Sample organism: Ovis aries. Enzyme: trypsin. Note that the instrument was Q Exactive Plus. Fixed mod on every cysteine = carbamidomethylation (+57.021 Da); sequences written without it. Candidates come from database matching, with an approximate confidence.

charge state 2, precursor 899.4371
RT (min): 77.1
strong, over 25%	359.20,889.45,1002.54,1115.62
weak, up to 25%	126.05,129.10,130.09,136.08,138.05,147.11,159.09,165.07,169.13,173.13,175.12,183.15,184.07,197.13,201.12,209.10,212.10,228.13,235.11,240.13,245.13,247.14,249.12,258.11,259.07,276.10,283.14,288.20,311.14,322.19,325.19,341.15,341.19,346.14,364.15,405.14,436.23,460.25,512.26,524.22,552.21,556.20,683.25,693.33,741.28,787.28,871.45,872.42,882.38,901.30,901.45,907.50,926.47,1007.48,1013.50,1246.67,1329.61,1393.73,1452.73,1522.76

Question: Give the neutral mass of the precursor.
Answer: Neutral mass: 1796.860 Da; formula: (m/z − 1.00728) × 2.

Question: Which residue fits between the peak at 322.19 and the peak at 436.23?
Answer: Between the peaks lies a gap of 114.04, matching asparagine (N), for which the residue mass is 114.04.

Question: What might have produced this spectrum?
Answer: {"M[+15.9949]QEFMILPVGAENFR": 0.99}

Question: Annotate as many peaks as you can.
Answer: int(PV-CO) (169.13) | y1 (175.12) | int(PV) (197.13) | b2-CH4SO (212.10) | int(VGA) (228.13) | int(MI) (245.13) | int(QE) (258.11) | b2-NH3 (259.07) | b2 (276.10) | y2 (322.19) | int(PVGA) (325.19) | b3-CH4SO (341.15) | b3 (405.14) | y3 (436.23) | a4 (524.22) | b4 (552.21) | b5 (683.25) | y6 (693.33) | y8-H2O (871.45) | y8-NH3 (872.42) | y8 (889.45) | y9 (1002.54) | y10 (1115.62) | y11 (1246.67) | y12 (1393.73) | y13 (1522.76)

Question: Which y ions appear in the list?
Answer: y1, y2, y3, y6, y8, y9, y10, y11, y12 and y13.

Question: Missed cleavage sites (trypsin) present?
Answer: Zero.

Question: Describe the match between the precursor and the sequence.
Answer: Against the calculated m/z of 899.4368, the error is +0.4 ppm.